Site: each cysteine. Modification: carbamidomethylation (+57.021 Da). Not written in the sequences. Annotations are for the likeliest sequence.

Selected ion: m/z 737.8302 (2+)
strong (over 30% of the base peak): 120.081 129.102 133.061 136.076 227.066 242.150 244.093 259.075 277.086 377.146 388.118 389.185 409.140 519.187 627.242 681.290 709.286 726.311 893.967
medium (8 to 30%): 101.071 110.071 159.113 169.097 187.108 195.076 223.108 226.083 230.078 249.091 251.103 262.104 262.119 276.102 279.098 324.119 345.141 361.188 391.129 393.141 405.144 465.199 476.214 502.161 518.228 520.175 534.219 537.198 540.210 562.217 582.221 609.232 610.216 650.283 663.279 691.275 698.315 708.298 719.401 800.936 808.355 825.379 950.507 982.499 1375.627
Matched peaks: {"133.061": "y1 +N", "262.104": "y2 +E", "409.140": "y3 +M[Oxidation]", "537.198": "y4 +Q", "650.283": "y5 +L", "187.108": "b2 +VS", "465.199": "b4 +YD", "726.311": "b6 +NF", "825.379": "b7 +V", "244.093": "y2-H2O", "345.141": "y3-CH4SO", "391.129": "y3-H2O", "519.187": "y4-H2O", "520.175": "y4-NH3", "169.097": "b2-H2O", "562.217": "b5-NH3", "708.298": "b6-H2O", "709.286": "b6-NH3", "808.355": "b7-NH3", "159.113": "a2", "698.315": "a6", "361.188": "internal NFV", "377.146": "internal DNF", "389.185": "internal LQM[Oxidation]", "393.141": "internal YDN", "405.144": "internal QM[Oxidation]E", "476.214": "internal DNFV", "518.228": "internal LQM[Oxidation]E", "540.210": "internal YDNF", "101.071": "imm(Q)", "120.081": "imm(F)", "136.076": "imm(Y)"}
Top candidate: VSYDNFVLQM[Oxidation]EN (near certain)
Intensity explained: 51%; Bond coverage: 8 of 11; Measured neutral mass: 1473.646 Da

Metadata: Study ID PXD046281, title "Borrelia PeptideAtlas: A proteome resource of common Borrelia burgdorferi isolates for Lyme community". Sampled organism(s): Borreliella burgdorferi. Sample conditions: run type: fraction series; strain: B31-5A4; extract: total proteome, high pH reversed-phase fractionation; fraction: fraction 11.